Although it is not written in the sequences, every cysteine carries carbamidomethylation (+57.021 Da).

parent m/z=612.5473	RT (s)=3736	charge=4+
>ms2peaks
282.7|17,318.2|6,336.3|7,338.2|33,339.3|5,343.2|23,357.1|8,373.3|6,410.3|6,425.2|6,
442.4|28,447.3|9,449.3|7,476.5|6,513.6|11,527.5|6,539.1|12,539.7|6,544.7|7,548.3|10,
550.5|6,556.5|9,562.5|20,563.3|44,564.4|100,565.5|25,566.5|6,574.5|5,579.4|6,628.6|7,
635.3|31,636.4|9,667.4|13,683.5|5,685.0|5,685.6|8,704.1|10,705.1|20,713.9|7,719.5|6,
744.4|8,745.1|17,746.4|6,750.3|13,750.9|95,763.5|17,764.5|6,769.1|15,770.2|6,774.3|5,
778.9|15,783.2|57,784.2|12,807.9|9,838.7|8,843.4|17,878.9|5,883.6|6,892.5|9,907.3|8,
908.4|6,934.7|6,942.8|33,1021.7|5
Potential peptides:
- VVHLYRN[+0.9840]GKDQDEEQAPEYR | 60%
- VVHLYR[+0.9840]NGKDQDEEQAPEYR | 25%
Source protein: Myelin-oligodendrocyte glycoprotein (MOG, P55803)
Organism: Bos taurus
Labelled peaks for the leading candidate: y4+ = 564.4; y13++ = 783.2; b16++ = 942.8; y2+ = 338.2; y5+ = 635.3; b7++ = 442.4; y4+ isotope = 565.5; b14+++ = 562.5; b12-H2O++ or y17+++ = 705.1; y4++ = 282.7; y6+ = 763.5; b13++ = 778.9; y5+ isotope = 636.4; y7+ = 892.5; b15++ = 907.3; b12++ = 713.9; b3+ = 336.3; b7+ = 883.6; y6+ isotope = 764.5; y8+ = 1021.7

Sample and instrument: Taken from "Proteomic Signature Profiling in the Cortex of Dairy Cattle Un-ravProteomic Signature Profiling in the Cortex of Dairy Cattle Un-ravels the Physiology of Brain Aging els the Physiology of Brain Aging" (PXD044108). In terms of species, the sample is from Bos taurus. Sample details: material: brain cortex; health: healthy; treatment: adult (7-12 years). Enzymatic digestion was performed using trypsin. The instrument was LTQ Orbitrap, and the fragmentation method was CID. Fragment masses are of low resolution, good to about 0.5 m/z.